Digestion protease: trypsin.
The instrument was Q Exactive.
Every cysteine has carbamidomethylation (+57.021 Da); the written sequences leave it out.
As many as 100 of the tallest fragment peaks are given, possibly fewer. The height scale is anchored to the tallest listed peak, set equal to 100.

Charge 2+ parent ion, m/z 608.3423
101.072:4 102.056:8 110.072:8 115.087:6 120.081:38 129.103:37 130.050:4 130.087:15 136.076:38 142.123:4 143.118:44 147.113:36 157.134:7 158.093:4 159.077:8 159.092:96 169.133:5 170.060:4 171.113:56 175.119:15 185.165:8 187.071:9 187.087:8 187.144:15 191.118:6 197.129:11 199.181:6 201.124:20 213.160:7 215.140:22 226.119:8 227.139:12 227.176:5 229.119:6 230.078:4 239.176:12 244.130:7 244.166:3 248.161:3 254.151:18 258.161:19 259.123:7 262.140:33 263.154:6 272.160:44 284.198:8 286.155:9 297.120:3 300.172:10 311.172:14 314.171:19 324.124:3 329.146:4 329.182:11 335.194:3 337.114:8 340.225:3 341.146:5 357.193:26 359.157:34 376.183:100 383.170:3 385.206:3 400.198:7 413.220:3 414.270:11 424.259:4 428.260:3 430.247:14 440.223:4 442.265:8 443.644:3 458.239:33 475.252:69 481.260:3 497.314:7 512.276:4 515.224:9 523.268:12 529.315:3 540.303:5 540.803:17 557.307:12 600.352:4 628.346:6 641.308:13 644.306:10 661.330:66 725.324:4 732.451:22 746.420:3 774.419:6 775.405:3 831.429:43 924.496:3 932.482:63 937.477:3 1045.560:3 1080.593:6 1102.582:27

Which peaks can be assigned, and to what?
y1-H2O 129.103
y1-NH3 130.087
a2 143.118
y1 147.113
int(TG) 159.077
W immonium 159.092
b2 171.113
int(IT-CO) 187.144
int(IT-H2O) 197.129
int(IT) 215.140
int(ND) 230.078
y2-H2O 244.130
int(GIT-H2O) 254.151
int(WV-CO) 258.161
y2 262.140
int(GIT) 272.160
b3 284.198
int(WV) 286.155
int(LW) 300.172
int(VND) 329.146
int(GITG) 329.182
int(GLW) 357.193
y3-NH3 359.157
y3 376.183
int(WVN) 400.198
a5 414.270
b5-H2O 424.259
b5 442.265
int(TGLW) 458.239
y4 475.252
int(WVND) 515.224
y5-NH3 644.306
y5 661.330
y6 774.419
y7 831.429
y8 932.482
y9 1045.560
y10 1102.582

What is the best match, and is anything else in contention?
IGITGLWVNDK - 99%

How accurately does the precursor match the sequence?
The calculated m/z equals 608.3402; accordingly, the error equals +3.4 ppm.

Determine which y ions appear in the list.
y1, y2, y3, y4, y5, y6, y7, y8, y9 and y10.

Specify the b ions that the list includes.
b2, b3 and b5.

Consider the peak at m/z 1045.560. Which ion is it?
The identity of the m/z 1045.560 peak is y9: the last 9 residues (ITGLWVNDK), charge 1+.